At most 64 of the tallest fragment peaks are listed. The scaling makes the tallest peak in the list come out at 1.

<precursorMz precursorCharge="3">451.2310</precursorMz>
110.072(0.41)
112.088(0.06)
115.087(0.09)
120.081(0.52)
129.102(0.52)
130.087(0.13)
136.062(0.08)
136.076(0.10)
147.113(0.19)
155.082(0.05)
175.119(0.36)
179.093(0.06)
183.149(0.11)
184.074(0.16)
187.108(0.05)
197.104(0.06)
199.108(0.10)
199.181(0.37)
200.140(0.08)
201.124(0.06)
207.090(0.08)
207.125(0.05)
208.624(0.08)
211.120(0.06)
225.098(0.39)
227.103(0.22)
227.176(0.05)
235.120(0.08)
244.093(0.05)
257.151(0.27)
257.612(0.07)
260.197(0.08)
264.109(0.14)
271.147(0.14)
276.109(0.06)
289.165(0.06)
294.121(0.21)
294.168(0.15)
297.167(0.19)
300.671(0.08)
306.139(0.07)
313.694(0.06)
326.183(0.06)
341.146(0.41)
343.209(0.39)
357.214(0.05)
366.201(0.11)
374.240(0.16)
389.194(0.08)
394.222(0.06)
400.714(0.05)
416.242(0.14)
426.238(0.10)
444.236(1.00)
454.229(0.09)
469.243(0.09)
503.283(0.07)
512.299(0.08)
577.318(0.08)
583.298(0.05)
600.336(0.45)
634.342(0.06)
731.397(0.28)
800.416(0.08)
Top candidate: ARS[Phospho]FPLPENLK 99%
Formula: C58H95N16O19P; Precursor mass error: +1.1 ppm; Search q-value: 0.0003; Source protein: Gastric mucin (NCU08487, V5INI0); Observed mass: 1350.671 Da
Identified fragments: imm R-NH3 = 112.088, imm F = 120.081, y1-H2O = 129.102, y1-NH3 = 130.087, y1 = 147.113, b2-NH3 = 211.120, y2 = 260.197, b5-H3PO4 2+ = 271.147, b3-H3PO4 = 297.167, y5 2+ = 300.671, int(PEN) = 341.146, y6 2+ = 357.214, y3 = 374.240, b4-H3PO4 = 444.236, int(LPEN) = 454.229, y4 = 503.283, y5 = 600.336

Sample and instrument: Species sampled: Neurospora crassa. Sample conditions: strain: FGSC 2489; genotype: wild type; medium: Vogel's salts, pre-grown on 2% sucrose; treatment: D-galacturonic acid + L-rhamnose; dose: 1 mM each; time: 2 minute; extract: IMAC phosphopeptide enrichment. Digestion protease: trypsin. MS/MS acquired on Q Exactive.